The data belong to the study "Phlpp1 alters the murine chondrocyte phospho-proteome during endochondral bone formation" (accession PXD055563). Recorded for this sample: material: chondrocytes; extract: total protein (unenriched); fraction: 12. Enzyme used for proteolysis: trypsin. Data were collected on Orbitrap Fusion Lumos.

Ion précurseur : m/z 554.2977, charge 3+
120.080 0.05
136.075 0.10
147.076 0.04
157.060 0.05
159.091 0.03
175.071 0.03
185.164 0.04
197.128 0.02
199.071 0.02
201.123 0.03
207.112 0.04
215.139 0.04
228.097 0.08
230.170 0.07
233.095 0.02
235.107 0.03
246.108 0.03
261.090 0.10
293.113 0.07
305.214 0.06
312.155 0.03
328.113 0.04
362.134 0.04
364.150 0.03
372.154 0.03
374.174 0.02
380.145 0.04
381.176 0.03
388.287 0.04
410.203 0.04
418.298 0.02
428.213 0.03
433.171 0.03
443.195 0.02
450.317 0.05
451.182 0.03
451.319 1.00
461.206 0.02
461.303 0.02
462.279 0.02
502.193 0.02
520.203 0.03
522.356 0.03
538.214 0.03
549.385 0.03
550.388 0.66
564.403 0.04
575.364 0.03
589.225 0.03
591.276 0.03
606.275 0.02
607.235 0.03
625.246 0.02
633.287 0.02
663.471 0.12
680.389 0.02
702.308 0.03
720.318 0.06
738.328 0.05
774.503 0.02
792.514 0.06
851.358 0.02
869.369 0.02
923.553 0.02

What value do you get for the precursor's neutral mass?
Mass (neutral) 1659.871 Da, computed as (m/z − 1.00728) × 3.

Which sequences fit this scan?
SSAYESLMEIVK[TMTpro] [very high]

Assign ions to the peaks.
  451.319 y1
  550.388 y2
  663.471 y3
  136.075 immonium Y
  261.090 internal-ME
  228.097 b3-H2O
  293.113 internal-YE
  305.214 tag ion
  720.318 b7-H2O
  792.514 y4
  157.060 b2-H2O
  738.328 b7
  362.134 internal-YES-H2O
  147.076 a2
  207.112 internal-AY-CO
  380.145 internal-YES
  175.071 b2
  607.235 b6-H2O
  520.203 b5-H2O
  246.108 b3
  235.107 internal-AY
  451.182 internal-SAYE
  538.214 b5
  364.150 internal-AYE
  201.123 internal-SL
  374.174 internal-LME
  625.246 b6
  461.206 internal-ESLM
  869.369 b8
  851.358 b8-H2O
  774.503 y4-H2O
  923.553 y5
  233.095 internal-ME-CO
  462.279 y5^2

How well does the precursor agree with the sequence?
With a calculated m/z of 554.2977, the error comes to -0.1 ppm.

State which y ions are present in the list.
y1, y2, y3, y4 and y5.

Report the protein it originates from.
Importin subunit beta-1 (Kpnb1, P70168), residues 526 to 537.